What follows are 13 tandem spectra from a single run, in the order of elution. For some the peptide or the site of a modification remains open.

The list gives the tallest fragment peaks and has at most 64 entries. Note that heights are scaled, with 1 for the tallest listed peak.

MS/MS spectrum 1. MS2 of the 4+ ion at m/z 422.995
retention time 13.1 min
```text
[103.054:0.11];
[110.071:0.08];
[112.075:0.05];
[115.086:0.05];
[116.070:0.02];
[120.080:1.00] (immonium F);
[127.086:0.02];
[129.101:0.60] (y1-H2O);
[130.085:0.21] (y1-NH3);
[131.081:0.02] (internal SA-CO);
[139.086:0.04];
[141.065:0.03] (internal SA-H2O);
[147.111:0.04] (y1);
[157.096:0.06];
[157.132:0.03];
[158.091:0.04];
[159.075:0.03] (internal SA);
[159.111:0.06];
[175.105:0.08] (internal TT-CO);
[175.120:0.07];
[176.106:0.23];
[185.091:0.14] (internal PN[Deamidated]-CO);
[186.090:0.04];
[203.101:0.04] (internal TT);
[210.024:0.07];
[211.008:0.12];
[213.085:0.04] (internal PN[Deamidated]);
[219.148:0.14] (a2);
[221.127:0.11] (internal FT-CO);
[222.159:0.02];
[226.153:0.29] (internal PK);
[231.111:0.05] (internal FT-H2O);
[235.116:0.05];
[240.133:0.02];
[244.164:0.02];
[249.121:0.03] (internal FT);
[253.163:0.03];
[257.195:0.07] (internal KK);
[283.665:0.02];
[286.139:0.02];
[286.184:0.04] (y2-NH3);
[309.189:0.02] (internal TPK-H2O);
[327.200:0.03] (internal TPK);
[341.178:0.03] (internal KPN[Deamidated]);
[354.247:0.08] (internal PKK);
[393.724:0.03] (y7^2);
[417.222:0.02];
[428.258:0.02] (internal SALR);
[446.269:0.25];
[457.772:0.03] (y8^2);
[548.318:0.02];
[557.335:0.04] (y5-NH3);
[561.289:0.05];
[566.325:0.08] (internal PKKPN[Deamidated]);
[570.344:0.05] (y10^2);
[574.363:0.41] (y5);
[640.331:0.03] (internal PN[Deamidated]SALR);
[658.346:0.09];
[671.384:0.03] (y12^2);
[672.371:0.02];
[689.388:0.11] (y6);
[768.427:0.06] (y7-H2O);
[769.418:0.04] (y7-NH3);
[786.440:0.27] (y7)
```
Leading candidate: VFTTTPKKPN[Deamidated]SALRK
Certainty: confident, 98%
Mods: deamidation on N10
Matched intensity: 71%
Bond coverage: 7 of 14
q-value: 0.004

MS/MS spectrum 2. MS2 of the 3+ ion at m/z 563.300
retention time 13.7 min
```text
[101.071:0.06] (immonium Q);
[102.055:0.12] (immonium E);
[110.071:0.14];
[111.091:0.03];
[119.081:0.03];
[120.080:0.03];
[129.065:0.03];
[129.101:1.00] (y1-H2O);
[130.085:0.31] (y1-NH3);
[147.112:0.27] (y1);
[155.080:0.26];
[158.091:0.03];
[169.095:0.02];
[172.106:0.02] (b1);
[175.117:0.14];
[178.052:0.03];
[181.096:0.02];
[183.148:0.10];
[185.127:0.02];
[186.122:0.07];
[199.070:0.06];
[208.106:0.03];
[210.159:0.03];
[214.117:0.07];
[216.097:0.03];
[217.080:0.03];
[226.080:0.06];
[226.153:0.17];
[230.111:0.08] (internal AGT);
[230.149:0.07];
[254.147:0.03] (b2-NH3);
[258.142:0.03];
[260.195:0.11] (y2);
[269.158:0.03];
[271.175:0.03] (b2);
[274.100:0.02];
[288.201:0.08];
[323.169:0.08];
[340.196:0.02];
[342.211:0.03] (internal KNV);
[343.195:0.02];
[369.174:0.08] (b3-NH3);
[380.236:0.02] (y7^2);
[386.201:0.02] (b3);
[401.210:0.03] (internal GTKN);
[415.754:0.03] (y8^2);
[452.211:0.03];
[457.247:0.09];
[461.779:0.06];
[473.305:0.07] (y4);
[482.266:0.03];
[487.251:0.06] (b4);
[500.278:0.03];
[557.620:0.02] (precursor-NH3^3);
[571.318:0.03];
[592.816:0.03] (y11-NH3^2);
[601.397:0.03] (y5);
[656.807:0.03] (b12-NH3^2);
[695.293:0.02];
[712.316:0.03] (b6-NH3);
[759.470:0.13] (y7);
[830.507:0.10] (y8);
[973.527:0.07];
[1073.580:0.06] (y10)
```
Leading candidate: [Carbamyl]-KVDTQNEAGTKNVIK
Certainty: probable, 90%
Mods: carbamylation on the N-terminus
Matched intensity: 57%
Bond coverage: 11 of 14
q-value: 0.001

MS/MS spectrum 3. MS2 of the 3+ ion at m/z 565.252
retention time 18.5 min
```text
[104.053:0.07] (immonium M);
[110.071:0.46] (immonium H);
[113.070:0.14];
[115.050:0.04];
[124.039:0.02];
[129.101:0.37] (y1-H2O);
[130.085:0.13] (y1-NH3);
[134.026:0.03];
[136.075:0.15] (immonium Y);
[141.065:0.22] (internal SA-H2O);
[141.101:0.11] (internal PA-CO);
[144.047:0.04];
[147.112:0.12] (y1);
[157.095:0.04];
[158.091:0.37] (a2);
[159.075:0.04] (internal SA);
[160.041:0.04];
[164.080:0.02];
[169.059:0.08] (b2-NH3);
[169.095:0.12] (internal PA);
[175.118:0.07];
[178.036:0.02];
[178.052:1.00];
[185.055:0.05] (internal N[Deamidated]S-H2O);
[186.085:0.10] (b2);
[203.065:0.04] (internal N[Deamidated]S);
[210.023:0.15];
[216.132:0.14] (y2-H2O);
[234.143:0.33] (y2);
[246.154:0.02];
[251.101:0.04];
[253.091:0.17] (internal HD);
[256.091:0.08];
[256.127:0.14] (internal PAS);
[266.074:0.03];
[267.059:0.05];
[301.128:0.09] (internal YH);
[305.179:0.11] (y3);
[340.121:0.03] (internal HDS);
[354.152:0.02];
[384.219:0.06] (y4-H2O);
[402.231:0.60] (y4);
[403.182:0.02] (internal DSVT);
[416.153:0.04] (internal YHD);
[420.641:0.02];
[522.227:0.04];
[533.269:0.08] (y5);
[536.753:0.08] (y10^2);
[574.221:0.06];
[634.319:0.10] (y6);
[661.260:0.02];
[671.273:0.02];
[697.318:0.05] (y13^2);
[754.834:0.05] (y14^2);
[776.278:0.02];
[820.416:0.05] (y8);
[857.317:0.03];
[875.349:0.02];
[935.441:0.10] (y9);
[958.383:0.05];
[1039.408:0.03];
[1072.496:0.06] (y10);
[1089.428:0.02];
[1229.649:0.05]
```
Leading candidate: NAN[Deamidated]SAYHDSVTMPASK
Certainty: confident, 99%
Mods: deamidation on N3
Matched intensity: 68%
Bond coverage: 11 of 15
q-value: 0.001

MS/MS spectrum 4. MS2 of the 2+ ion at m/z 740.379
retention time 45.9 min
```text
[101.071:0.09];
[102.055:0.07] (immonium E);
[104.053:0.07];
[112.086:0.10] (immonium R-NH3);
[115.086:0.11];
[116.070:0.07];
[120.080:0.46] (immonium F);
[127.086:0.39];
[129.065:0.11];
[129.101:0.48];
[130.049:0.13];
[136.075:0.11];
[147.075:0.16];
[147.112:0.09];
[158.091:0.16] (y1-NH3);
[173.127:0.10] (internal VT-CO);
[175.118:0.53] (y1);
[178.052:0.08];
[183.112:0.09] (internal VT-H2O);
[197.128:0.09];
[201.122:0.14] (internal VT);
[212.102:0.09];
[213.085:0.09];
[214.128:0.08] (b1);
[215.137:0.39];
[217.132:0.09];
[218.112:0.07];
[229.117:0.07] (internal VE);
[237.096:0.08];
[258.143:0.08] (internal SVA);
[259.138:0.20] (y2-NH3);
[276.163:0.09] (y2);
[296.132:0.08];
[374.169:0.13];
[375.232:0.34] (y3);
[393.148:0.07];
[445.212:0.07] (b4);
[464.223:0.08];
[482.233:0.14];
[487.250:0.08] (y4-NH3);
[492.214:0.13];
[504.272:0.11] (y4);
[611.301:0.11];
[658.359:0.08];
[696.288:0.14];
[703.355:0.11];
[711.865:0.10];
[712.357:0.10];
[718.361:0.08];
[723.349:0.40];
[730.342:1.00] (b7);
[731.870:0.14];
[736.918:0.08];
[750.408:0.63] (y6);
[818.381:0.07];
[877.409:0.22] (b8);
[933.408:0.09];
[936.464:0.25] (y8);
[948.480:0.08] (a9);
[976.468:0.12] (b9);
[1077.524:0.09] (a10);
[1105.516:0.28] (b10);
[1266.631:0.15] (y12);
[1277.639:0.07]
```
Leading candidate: [Carbamidomethyl]-RGSSVADFVEVTR
Certainty: likely, 75%
Other contenders: something unlisted (unlikely, 25%)

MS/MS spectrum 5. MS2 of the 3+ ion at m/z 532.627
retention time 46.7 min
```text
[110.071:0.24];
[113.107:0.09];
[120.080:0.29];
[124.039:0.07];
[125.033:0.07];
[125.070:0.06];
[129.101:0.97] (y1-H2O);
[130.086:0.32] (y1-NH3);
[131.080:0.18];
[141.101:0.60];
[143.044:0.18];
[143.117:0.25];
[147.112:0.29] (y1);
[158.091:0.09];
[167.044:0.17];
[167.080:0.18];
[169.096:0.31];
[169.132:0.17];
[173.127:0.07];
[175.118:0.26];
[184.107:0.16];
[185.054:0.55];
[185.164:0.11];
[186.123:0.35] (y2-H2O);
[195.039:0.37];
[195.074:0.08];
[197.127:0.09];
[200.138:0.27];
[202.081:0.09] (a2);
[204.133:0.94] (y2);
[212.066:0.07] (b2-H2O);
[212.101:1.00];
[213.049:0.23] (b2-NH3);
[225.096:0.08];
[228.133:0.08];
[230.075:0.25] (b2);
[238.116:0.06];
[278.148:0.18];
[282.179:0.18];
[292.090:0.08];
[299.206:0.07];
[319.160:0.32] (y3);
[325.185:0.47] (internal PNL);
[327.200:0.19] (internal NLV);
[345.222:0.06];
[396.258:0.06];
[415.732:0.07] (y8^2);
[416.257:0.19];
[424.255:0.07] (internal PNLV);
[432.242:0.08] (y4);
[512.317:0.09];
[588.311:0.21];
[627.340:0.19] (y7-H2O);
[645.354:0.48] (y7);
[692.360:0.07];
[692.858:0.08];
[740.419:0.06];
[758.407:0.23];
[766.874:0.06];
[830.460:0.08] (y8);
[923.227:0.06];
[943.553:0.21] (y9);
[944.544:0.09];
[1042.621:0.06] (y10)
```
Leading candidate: DNPNLVIK[Carbamidomethyl]GGVLDGK
Certainty: likely, 75%
Other contenders: something unlisted (unlikely, 25%)

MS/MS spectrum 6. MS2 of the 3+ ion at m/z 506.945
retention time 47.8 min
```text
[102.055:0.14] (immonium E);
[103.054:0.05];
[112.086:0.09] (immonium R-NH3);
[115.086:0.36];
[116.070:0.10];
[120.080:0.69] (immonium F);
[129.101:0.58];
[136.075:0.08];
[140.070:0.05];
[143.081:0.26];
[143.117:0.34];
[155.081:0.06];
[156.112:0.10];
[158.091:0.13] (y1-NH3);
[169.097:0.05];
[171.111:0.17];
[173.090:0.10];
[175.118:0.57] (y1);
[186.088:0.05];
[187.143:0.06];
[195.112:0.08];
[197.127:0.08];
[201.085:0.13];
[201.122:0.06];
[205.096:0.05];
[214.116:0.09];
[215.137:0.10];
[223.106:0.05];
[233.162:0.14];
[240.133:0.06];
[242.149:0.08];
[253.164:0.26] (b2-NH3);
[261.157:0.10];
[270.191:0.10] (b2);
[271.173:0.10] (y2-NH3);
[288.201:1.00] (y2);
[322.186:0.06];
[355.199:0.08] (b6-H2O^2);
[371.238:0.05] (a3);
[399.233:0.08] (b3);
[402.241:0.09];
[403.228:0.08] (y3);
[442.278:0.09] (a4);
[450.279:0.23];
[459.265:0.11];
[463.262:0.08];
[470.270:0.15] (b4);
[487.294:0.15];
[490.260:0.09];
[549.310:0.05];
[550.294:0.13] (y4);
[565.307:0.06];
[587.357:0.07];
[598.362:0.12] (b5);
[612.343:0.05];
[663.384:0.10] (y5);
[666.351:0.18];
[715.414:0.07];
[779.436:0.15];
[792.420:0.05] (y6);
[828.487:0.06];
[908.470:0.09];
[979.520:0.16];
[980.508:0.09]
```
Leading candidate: LREAKEELFN[Deamidated]LR
Certainty: confident, 99%
Mods: deamidation on N10
Matched intensity: 43%
Bond coverage: 10 of 11
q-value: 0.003

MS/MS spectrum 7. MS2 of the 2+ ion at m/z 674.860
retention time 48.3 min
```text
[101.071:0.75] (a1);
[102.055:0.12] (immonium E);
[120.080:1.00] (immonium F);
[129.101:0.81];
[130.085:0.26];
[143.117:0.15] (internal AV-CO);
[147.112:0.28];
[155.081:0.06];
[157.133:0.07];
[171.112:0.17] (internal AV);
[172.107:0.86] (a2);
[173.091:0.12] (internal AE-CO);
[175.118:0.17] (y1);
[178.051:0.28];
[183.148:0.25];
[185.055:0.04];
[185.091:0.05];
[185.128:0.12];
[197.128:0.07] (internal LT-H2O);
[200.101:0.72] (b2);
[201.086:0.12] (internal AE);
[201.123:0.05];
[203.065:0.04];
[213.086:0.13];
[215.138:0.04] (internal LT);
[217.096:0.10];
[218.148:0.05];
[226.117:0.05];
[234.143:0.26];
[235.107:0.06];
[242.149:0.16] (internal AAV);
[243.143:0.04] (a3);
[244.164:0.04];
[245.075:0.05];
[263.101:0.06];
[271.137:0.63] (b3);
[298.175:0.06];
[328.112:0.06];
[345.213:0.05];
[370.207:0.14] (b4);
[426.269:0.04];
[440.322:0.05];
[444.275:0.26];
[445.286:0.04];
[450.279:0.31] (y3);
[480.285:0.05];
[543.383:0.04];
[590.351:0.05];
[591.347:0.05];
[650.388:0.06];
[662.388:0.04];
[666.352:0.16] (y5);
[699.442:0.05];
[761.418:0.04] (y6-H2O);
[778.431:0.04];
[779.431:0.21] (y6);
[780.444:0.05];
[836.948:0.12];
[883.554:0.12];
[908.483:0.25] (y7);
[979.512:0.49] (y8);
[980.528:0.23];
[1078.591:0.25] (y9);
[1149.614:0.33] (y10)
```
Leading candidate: [Carbamidomethyl]-AAAVAELTDKFR
Certainty: likely, 65%
Other contenders: something unlisted (unlikely, 35%)

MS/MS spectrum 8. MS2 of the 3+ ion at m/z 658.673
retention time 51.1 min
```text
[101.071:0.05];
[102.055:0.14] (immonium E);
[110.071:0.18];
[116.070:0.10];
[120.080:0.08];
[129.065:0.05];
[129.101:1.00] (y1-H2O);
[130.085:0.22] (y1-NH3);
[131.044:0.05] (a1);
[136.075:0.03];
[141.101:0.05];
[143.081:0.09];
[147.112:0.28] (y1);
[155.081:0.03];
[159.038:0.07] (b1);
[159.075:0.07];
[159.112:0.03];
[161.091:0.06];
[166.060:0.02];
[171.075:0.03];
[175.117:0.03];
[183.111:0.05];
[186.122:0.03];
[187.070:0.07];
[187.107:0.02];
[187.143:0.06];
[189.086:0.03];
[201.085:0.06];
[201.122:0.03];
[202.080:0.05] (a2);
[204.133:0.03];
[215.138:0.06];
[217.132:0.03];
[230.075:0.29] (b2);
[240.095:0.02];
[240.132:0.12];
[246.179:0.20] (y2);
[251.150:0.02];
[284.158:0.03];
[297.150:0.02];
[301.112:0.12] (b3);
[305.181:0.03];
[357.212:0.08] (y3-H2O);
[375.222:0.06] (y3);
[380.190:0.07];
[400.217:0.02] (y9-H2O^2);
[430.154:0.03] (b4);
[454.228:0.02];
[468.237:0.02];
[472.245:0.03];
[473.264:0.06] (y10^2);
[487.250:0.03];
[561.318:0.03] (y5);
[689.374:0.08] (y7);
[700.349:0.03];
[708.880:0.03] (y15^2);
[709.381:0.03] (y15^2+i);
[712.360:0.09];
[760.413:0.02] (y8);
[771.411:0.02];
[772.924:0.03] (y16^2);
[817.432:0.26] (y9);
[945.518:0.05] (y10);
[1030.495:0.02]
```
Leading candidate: [Carbamyl]-DAAEKAAESLKGAGASVEVK
Certainty: probable, 90%
Mods: carbamylation on the N-terminus
Matched intensity: 62%
Bond coverage: 13 of 19
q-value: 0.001

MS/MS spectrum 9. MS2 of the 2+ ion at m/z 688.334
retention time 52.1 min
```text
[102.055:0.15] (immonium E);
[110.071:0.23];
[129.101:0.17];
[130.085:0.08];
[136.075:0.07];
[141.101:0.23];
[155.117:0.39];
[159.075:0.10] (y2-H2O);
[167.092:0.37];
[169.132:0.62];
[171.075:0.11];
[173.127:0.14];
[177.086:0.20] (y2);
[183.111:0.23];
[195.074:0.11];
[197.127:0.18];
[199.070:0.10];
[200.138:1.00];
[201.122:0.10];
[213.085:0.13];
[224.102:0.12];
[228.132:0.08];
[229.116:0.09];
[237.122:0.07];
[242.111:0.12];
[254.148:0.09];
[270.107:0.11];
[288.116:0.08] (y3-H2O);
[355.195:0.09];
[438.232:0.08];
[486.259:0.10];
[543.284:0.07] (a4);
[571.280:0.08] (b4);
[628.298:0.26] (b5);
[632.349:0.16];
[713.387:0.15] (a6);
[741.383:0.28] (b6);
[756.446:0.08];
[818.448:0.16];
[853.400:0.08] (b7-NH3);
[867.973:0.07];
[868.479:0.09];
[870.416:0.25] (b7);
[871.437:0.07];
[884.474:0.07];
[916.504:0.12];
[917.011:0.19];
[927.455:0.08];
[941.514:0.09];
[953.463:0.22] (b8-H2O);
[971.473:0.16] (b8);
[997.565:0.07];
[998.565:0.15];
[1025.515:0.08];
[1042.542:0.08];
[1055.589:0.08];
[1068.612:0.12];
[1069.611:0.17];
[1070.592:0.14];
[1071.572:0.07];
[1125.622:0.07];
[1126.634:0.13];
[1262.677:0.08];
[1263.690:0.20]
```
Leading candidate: [Carbamyl]-ERELGIETVESA
Certainty: likely, 80%
Other contenders: something unlisted (unlikely, 20%)

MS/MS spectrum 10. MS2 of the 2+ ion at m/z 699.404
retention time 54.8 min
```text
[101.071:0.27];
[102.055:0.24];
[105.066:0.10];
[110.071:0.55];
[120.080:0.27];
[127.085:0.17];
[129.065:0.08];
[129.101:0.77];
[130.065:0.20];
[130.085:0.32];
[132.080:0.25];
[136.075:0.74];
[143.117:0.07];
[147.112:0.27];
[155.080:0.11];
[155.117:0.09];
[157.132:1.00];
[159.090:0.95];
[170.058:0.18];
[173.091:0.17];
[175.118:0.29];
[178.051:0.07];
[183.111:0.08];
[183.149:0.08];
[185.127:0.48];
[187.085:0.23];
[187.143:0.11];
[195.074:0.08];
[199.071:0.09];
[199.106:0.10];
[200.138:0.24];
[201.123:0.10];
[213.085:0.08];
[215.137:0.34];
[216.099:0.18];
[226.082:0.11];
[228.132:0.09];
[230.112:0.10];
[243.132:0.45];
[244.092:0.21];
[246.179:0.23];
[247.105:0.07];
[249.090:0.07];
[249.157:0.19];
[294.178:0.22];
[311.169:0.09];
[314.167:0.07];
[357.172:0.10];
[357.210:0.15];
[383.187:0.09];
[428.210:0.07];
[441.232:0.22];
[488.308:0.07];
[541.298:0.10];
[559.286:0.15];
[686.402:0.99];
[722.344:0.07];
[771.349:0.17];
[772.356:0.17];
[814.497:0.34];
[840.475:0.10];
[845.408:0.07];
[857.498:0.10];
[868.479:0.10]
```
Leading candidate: no reliable match

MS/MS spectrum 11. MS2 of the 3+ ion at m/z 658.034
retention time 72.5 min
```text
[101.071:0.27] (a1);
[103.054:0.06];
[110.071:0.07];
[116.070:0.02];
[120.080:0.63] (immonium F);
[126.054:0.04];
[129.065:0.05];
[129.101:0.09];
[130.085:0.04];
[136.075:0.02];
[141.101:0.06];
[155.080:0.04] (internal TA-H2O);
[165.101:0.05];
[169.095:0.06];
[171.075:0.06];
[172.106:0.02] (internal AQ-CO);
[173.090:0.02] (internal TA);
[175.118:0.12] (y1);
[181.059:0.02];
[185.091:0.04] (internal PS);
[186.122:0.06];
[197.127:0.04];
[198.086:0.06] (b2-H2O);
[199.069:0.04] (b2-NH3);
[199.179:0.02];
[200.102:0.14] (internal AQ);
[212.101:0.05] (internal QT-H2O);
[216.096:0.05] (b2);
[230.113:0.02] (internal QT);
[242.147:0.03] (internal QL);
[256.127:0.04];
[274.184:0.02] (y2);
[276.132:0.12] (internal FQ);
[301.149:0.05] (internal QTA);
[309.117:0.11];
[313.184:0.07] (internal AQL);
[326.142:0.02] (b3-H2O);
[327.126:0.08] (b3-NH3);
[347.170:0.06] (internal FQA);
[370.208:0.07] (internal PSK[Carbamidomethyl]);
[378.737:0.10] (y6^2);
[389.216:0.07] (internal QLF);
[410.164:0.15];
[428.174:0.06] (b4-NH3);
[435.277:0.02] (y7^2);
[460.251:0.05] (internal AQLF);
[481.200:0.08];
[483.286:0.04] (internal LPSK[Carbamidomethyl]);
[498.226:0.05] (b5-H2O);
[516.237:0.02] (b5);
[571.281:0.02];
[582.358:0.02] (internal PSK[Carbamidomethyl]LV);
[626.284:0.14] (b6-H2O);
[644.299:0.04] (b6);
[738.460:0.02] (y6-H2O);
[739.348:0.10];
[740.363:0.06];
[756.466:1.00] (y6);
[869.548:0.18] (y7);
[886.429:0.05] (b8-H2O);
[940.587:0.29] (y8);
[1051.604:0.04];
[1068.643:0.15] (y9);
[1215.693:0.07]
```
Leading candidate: QSQTAQLFQALPSK[Carbamidomethyl]LVR
Certainty: likely, 70%
Other contenders: something unlisted (unlikely, 30%)

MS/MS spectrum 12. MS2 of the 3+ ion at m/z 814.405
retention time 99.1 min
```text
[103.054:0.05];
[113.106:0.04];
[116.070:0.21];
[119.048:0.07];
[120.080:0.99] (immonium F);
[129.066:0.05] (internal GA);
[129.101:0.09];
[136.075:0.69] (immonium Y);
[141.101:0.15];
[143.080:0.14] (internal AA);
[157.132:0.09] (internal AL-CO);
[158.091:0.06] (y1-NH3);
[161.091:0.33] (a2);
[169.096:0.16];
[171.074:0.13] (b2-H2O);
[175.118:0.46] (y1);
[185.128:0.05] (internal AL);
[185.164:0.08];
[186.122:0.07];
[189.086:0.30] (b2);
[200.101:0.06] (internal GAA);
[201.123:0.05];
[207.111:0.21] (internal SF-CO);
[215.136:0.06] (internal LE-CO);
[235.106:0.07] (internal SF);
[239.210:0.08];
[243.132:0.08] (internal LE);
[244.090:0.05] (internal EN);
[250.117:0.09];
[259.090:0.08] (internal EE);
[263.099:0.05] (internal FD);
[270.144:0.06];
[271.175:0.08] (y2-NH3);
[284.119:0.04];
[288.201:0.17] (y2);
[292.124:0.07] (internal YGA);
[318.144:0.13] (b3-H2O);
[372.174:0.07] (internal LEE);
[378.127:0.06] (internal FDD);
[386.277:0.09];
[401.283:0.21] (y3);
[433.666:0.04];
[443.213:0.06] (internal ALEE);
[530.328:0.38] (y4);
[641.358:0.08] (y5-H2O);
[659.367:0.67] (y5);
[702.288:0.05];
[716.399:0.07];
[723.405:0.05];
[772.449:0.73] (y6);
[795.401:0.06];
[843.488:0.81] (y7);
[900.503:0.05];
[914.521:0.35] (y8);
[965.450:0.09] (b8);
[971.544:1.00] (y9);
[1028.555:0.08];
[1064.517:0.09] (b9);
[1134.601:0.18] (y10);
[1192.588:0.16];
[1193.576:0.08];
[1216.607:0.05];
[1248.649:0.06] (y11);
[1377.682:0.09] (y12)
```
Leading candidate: TSFDDTK[Carbamidomethyl]LVENYGAALEEILR
Certainty: possible, 55%
Other contenders: TSFDD[Carbamidomethyl]TKLVENYGAALEEILR (unlikely, 10%); TSFD[Carbamidomethyl]DTKLVENYGAALEEILR (unlikely, 10%); something unlisted (unlikely, 25%)
Too few site-determining ions to place the modification firmly.

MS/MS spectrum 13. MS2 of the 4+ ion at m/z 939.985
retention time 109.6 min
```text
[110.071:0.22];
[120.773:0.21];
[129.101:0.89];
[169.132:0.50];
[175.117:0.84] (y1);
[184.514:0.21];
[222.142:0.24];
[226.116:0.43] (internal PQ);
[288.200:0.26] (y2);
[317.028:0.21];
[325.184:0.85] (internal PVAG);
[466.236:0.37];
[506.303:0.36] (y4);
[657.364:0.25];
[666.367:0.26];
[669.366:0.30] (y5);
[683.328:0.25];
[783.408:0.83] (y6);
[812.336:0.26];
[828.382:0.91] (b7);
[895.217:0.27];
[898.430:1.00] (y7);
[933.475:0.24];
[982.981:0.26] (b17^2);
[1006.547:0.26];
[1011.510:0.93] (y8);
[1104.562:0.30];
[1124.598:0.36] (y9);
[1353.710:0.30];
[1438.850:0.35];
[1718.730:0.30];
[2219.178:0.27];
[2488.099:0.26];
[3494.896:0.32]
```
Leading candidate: GRDEIQEPQINEDDVLIPVAGILDILDNYAFIR at M+3
Certainty: probable, 85%
Other contenders: something unlisted (unlikely, 15%)
Mods: none
Matched intensity: 52%
Bond coverage: 10 of 32
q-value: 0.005

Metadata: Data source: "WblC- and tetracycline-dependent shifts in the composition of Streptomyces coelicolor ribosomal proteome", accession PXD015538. The sample is from Streptomyces coelicolor A3(2). Peptides were generated by digestion with trypsin. MS2 spectra: HCD, acquired on Q Exactive.